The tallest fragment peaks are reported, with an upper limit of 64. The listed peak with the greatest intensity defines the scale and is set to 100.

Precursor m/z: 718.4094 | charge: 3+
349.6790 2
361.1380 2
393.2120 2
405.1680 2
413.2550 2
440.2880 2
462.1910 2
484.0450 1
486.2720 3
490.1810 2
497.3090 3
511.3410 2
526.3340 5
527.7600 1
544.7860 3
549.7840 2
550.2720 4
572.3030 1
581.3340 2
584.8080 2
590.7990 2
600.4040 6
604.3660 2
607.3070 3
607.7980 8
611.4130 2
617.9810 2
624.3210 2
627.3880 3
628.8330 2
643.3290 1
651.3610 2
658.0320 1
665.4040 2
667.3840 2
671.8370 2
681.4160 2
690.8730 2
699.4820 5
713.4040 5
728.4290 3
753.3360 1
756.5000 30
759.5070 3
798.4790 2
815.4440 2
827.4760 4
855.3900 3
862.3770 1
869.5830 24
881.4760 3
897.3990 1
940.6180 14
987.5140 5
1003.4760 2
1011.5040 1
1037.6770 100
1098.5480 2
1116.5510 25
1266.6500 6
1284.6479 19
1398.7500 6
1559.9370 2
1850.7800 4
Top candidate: IKGNITTSDGEPAIGVNIILK (99%)
Error: -1.8 ppm; Matched intensity: 73%; Bonds covered: 11 of 20; Order taken from the database: I1-N4, S8-G10, N17-K21
Identified fragments:
ion	m/z
TSDG internal	361.1380
b4	413.2550
VNII internal	440.2880
b5	526.3340
b11-H2O++	549.7840
b11-NH3++	550.2720
y5	600.4040
b12++	607.3070
b6	627.3880
y6	699.4820
y14++	713.4040
b7	728.4290
y7	756.5000
y8	869.5830
y9	940.6180
b10	987.5140
y10	1037.6770
b11-H2O	1098.5480
b11	1116.5510
b13-H2O	1266.6500
b13	1284.6479

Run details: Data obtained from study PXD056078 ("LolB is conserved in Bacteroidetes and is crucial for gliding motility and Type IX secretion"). Species: Flavobacterium johnsoniae. Peptides were produced with trypsin as the protease. Data acquired on timsTOF Pro.